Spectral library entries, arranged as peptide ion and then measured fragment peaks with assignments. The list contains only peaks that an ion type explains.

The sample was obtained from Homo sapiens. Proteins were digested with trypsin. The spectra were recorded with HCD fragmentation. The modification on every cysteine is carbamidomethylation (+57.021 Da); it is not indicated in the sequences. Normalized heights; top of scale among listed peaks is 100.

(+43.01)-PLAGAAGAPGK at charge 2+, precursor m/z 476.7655
70.07 12 P immonium
84.08 8 K-17 immonium
86.10 24 L/I immonium
113.07 11 a1
129.10 100 y1-18
141.07 38 b1
147.11 6 y1
226.15 15 a2
254.15 39 b2
301.19 35 y3
325.19 10 b3
372.22 3 y4
382.21 7 b4
429.24 5 y5
453.25 4 b5
500.28 6 y6
571.32 4 y7
628.34 25 y8
699.38 18 y9
812.46 3 y10
P(correct): 99%

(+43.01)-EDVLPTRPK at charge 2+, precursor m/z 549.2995
84.08 12 K-17 immonium
86.10 53 L/I immonium
102.06 9 E immonium
129.10 17 y1-18
145.06 9 a1
147.11 11 y1
173.06 16 b1
244.17 7 y2
288.08 32 b2
299.69 6 y5^2+
359.16 26 a3
387.15 46 b3
598.37 100 y5
711.45 32 y6
925.54 6 y8
P(correct): 98%

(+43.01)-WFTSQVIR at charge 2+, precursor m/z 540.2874
101.07 8 Q immonium
120.08 71 F immonium
159.09 67 W immonium
175.12 30 y1
202.10 38 a1
230.09 63 b1
288.20 17 y2
377.16 11 b2
387.27 6 y3
515.33 17 y4
602.36 36 y5
703.41 97 y6
850.48 100 y7
P(correct): 99%